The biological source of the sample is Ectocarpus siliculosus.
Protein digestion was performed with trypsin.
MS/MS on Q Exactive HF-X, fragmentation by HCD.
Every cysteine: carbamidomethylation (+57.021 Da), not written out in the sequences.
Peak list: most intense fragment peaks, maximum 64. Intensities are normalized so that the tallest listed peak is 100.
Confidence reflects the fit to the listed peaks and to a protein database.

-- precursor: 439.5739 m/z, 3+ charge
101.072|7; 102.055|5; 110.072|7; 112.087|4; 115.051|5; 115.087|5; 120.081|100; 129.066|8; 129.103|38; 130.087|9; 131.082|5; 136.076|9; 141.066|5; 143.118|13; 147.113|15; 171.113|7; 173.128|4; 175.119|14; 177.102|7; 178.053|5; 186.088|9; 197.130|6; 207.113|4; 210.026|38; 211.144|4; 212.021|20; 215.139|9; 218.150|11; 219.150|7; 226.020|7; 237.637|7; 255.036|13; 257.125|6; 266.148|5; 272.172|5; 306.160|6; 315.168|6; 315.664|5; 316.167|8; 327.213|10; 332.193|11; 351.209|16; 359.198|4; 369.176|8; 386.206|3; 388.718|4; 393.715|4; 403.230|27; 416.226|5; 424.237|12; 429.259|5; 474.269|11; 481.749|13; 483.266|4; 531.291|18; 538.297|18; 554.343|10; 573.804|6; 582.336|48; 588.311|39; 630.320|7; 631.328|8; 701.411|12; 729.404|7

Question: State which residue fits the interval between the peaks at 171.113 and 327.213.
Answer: The separation is 156.100, consistent with arginine (R) at residue mass 156.101.

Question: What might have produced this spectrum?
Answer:
* AVRPTGFGGAANAK, probability 99%

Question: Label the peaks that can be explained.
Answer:
101.072 → int(GA-CO)
112.087 → imm R-NH3
115.051 → int(GG)
120.081 → imm F
129.066 → int(GA)
129.103 → y1-H2O
130.087 → y1-NH3
143.118 → a2
147.113 → y1
171.113 → b2
186.088 → int(AN)
218.150 → y2
237.637 → y5++
257.125 → int(AAN)
266.148 → y6++
315.168 → y3-NH3
327.213 → b3
332.193 → y3
386.206 → y4-NH3
393.715 → b8++
403.230 → y4
474.269 → y5
531.291 → y6
554.343 → a6
573.804 → y12++
582.336 → b6
588.311 → y7
701.411 → a7
729.404 → b7